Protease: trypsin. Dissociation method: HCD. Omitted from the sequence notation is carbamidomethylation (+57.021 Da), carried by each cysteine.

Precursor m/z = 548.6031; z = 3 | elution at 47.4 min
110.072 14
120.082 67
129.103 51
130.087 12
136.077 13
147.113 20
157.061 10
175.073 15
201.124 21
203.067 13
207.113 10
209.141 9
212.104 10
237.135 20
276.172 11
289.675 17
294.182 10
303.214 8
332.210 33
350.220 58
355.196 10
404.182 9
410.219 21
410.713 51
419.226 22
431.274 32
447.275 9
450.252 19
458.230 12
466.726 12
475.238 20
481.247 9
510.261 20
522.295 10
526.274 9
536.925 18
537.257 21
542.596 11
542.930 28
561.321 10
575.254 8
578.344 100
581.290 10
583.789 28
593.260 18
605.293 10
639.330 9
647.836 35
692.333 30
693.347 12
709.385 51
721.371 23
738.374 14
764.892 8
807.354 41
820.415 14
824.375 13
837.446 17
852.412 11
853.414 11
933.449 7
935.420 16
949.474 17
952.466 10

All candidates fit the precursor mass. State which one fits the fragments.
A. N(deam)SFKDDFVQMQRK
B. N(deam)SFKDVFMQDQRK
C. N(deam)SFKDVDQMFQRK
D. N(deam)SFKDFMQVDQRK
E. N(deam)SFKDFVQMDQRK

Option: C; peptide: N(deam)SFKDVDQMFQRK. b and y ion matches: 10 for A, 12 for B, 21 for C, 10 for D and 10 for E.

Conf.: near certain
Ion assignments:
y4	578.34
F immonium	120.08
y1-18	129.10
y6-17^2+	410.71
y5	709.39
b7	807.35
y10^2+	647.84
y3	431.27
b6	692.33
p-17^3+	542.93
y9^2+	583.79
y11^2+	721.37
y6^2+	419.23
y12^3+	510.26
y1	147.11
b5	593.26
y4^2+	289.68
y6	837.45
b8	935.42
a2	175.07
y6-17	820.42
b2	203.07
int. KDVD	458.23
y1-17	130.09
int. FK	276.17
p-18^3+	542.60
y7	952.47
y5^2+	355.20
y4-17	561.32
b7^2+	404.18
y8^2+	526.27
y11^3+	481.25
y2	303.21
y12^2+	764.89
b5-18	575.25